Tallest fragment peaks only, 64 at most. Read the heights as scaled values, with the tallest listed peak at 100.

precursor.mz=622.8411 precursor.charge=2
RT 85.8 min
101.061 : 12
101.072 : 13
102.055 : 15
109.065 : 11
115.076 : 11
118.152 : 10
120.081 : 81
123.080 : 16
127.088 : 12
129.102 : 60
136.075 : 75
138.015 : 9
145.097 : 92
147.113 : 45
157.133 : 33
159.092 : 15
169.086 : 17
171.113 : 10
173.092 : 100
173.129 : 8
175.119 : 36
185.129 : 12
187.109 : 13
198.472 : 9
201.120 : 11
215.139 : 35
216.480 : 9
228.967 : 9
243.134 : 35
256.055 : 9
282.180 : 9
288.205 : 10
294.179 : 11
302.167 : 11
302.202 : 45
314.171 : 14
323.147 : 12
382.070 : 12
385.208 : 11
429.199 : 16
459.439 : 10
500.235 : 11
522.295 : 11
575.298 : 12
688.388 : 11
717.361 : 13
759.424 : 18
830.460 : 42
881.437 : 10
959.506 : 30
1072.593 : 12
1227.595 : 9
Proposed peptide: TALEAAIEDAIK
Confidence: 99%
Modified residues: none; Formula: C54H93N13O20; Theoretical neutral mass: 1243.6660 Da; Intensity explained: 41%; Bond coverage: 7 of 11; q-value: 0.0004; From protein: Protein heat shock protein Hsp70 (HSP70A, B7FQ84); Species: Phaeodactylum tricornutum; Residues whose order the peaks leave open: T1-A2, E8-I11
Peak annotations: 147.11 y(1) +K | 575.30 y(5) | 688.39 y(6) +I | 759.42 y(7) +A | 830.46 y(8) +A | 959.51 y(9) +E | 1072.59 y(10) +L | 173.09 b(2) +TA | 129.10 y(1)-H2O | 145.10 a(2) | 314.17 ALE internal | 385.21 ALEA internal | 429.20 AIED internal | 102.06 imm E

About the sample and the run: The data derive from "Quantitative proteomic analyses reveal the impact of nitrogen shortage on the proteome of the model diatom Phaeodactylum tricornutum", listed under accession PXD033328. Organism of origin: Phaeodactylum tricornutum. The study provides a reference proteome of the model diatom Phaeodactylum tricornutum under nitrogen shortage. Cells were grown for 7 days in triplicate flasks in nitrogen-rich (10N10P) or nitrate-free (00N10P) artificial seawater medium, and proteomes were compared by label-free quantitative proteomics. Sample details: strain: Pt1 CCMP2561; material: cells; time: 7 days. Cleaved with trypsin. Note that the data were acquired on Q Exactive HF with HCD fragmentation.